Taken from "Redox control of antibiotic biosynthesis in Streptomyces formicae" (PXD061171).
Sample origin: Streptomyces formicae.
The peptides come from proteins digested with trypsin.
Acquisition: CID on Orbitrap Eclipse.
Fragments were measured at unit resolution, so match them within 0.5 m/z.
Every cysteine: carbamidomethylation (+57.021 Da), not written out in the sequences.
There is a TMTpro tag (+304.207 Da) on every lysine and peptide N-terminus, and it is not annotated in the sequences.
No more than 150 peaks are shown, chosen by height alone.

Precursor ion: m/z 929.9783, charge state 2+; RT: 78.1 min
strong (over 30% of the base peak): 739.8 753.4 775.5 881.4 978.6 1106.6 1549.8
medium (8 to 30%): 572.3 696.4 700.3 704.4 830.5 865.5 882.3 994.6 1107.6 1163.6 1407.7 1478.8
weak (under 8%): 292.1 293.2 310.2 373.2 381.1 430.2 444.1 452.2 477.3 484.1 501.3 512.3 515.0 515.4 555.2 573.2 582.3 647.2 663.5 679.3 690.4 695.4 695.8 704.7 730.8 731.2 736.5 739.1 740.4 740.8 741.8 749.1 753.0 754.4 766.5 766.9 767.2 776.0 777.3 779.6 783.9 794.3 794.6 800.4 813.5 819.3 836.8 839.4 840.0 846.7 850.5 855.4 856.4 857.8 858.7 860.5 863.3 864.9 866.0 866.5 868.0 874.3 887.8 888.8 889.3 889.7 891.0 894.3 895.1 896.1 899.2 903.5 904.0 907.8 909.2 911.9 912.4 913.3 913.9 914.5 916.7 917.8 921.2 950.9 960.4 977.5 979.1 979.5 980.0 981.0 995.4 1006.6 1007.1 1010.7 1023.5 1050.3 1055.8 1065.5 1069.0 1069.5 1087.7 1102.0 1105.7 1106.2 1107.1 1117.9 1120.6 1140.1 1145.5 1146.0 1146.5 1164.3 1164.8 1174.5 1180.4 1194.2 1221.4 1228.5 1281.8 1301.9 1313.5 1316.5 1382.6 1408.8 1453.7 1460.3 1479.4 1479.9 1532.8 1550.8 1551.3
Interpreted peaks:
- 310.2: y2
- 381.1: y3
- 452.2: y4
- 696.4: y6
- 753.4: y7
- 881.4: y8
- 994.6: y9
- 865.5: b6
- 978.6: b7
- 1106.6: b8
- 1163.6: b9
- 1407.7: b11
- 1478.8: b12
- 1549.8: b13
- 292.1: y2-H2O
- 582.3: y5-NH3
- 977.5: y9-NH3
- 766.5: a5
- 754.4: y7 13C
- 882.3: y8 13C
- 995.4: y9 13C
- 1408.8: b11 13C
- 1550.8: b13 13C
Peptide: TATTDAIQGPFAAQY, near certain, 99%
Molecular formula: C77[13C]7H128N18[15N]2O27
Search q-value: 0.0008
Residues the ladder does not order: T1-A6, P10-F11, Q14-Y15